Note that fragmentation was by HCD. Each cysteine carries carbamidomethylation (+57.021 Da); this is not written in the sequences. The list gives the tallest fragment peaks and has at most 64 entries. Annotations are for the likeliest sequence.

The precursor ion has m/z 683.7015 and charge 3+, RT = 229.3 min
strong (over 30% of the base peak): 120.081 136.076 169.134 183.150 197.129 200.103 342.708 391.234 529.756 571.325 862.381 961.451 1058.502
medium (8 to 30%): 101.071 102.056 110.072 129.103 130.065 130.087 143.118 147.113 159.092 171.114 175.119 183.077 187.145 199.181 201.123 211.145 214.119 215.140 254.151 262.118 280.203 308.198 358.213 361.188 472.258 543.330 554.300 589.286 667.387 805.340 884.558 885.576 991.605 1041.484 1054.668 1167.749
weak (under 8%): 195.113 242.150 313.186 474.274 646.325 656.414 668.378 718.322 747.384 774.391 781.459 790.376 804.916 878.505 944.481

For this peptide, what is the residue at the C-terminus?
Arginine, written R.

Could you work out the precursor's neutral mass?
(m/z − 1.00728) × 3 = 2048.083 Da.

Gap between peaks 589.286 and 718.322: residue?
The step is 129.036; glutamate (E) has residue mass 129.043 and matches it.

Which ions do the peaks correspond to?
y1 +R 175.119
y4 +NWN 589.286
y5 +E 718.322
y7 +GS 862.381
y8 +V 961.451
y9 +P 1058.502
y9²⁺ 529.756
b2 +PI 211.145
b3 +F 358.213
b4 +N 472.258
b5 +V 571.325
b7 +IP 781.459
b9 +PI 991.605
y9-NH3 1041.484
b5-NH3 554.300
b6-NH3 667.387
a2 183.150
a5 543.330
int. PV-CO 169.134
int. PP 195.113
int. PV 197.129
int. NV 214.119
int. PVG 254.151
int. FN 262.118
int. IPP 308.198
int. FNV 361.188
int. IFNV 474.274
imm. E 102.056
imm. F 120.081
imm. W 159.092

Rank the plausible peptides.
#1 PIFNVIPPIPVGSENWNR [0.99]